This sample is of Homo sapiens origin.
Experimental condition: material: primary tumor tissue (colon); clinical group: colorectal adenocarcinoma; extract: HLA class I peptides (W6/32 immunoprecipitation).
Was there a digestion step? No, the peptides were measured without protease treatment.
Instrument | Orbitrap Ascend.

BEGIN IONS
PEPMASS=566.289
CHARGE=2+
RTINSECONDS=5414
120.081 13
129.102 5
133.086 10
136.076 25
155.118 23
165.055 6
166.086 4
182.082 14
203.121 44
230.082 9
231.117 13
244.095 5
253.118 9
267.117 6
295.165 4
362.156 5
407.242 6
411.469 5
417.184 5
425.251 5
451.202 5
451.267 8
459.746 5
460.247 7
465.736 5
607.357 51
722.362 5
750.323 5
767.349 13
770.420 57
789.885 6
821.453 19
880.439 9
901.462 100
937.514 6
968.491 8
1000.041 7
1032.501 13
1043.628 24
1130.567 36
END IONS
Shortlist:
  VMMYGVYRL (99%)
Matched intensity: 53%
Protein match: C1GALT1-specific chaperone 1 (C1GALT1C1, Q96EU7)
Protein's organism: Homo sapiens
Neutral mass: 1130.563 Da
Residues the ladder does not order: G5-V6, Y7-L9
Fragment matches:
ion	m/z
y3	451.267
y5	607.357
y6	770.420
y7	901.462
y8	1032.501
b2	231.117
b3	362.156
a2	203.121
internal-MYGV	451.202
immonium Y	136.076